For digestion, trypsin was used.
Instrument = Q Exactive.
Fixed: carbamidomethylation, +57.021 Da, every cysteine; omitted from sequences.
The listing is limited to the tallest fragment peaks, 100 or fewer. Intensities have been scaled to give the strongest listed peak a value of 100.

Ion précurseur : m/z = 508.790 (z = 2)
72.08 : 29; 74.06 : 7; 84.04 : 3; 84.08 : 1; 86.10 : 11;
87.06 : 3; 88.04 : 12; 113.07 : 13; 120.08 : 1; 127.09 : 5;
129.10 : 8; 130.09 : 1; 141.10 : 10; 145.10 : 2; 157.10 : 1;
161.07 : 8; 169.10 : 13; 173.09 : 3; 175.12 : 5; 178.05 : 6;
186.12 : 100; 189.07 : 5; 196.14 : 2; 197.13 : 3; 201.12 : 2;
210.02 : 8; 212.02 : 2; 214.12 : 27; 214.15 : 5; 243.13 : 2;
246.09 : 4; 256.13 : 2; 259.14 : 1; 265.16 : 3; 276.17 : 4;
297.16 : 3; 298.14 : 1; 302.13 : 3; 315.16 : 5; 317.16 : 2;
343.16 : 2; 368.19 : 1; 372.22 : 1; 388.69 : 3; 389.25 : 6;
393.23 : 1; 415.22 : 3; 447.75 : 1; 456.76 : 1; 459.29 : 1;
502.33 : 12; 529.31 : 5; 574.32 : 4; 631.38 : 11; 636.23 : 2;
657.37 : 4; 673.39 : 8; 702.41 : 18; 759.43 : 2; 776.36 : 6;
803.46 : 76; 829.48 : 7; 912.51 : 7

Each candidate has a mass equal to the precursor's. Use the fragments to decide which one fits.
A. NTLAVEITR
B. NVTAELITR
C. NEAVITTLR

The answer is B. b and y ions matched to peaks: 3 for A, 9 for B and 2 for C.

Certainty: 0.99
Peak identities:
175.12,y1
276.17,y2
389.25,y3
502.33,y4
631.38,y5
702.41,y6
803.46,y7
214.12,b2
315.16,b3
259.14,y2-NH3
372.22,y3-NH3
393.23,y7-H2O++
297.16,b3-H2O
298.14,b3-NH3
368.19,b4-H2O
87.06,a1
186.12,a2
145.10,int(TA-CO)
173.09,int(TA)
201.12,int(VT)
243.13,int(EL)
302.13,int(TAE)
415.22,int(TAEL)
72.08,Imm-V
74.06,Imm-T
84.04,Imm-E-H2O
86.10,Imm-L/I